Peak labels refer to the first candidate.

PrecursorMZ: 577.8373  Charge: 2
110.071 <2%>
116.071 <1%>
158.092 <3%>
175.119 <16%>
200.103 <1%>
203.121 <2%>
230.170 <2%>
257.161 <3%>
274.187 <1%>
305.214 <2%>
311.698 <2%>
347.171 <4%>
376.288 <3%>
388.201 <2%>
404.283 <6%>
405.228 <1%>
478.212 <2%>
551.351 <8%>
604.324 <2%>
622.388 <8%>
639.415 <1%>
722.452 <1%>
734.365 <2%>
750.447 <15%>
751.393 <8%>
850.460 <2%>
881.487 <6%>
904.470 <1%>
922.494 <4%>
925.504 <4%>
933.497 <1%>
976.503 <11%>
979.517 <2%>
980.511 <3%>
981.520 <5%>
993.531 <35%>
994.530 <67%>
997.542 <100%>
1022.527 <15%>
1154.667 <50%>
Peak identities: 175.12 (y1 +R), 274.19 (y2 +V), 405.23 (y3 +M), 604.32 (y5 +AQ), 751.39 (y6 +F), 404.28 (b1 +[+304.2071]-V), 551.35 (b2 +F), 622.39 (b3 +A), 750.45 (b4 +Q), 881.49 (b5 +M), 158.09 (y1-NH3), 257.16 (y2-NH3), 388.20 (y3-NH3), 734.37 (y6-NH3), 376.29 (a1), 722.45 (a4), 1154.67 (prec), 347.17 (int(FAQ)), 478.21 (int(FAQM)), 305.21 (cleaved tag)
Best candidate: [+304.2071]-VFAQMVR (confident)
PTMs: a TMTpro tag on the N-terminus; Molecular formula: C46[13C]7H88N12[15N]2O12S; Matched intensity: 35%; Bond coverage: 6 of 6; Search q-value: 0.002; Residues the ladder does not order: none

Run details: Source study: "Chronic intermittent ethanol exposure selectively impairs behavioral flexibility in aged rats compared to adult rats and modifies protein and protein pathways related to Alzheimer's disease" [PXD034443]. Species of origin: Rattus norvegicus. Protease: trypsin. Recorded on Q Exactive HF.